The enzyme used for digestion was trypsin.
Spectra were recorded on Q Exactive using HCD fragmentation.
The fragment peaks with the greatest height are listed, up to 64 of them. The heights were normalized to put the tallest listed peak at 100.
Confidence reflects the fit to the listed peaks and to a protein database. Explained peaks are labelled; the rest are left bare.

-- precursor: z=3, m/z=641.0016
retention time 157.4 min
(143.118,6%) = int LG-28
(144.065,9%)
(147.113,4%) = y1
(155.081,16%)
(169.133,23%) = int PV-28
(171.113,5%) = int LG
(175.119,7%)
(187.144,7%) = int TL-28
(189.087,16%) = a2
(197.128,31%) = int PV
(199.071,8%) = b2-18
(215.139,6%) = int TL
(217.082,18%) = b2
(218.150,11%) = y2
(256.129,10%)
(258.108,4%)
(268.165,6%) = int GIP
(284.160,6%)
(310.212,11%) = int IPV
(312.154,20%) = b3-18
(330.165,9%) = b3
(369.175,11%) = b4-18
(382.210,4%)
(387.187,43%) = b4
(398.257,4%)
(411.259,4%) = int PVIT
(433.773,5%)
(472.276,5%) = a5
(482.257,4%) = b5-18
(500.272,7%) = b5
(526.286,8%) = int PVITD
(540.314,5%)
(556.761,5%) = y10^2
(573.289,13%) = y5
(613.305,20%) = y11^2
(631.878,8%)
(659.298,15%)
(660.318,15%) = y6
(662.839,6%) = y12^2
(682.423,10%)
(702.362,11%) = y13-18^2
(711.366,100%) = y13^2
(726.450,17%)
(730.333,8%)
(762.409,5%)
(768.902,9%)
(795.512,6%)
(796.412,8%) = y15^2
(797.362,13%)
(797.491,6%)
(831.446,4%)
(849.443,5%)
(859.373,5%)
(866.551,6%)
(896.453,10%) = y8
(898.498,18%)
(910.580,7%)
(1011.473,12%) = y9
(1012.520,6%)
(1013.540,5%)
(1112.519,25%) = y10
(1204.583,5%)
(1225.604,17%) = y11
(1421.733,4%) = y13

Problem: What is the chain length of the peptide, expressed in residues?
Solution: 18 amino acid residues.

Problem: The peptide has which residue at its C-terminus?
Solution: Residue: lysine (K).

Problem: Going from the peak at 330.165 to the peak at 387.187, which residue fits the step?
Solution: The residue mass of glycine (G) is 57.021, which matches the gap of 57.022.

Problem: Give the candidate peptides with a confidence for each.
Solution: DTLGIPVITDVHSPEEAK [99%]

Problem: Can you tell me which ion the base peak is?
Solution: m/z 711.366 is assigned as y13^2, that is, the last 13 residues (PVITDVHSPEEAK), charge 2+.

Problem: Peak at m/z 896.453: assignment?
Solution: The peak at m/z 896.453 belongs to y8, i.e. the last 8 residues (VHSPEEAK), charge 1+.

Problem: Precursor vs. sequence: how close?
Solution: The calculated m/z comes out at 641.0020, for an error of -0.5 ppm.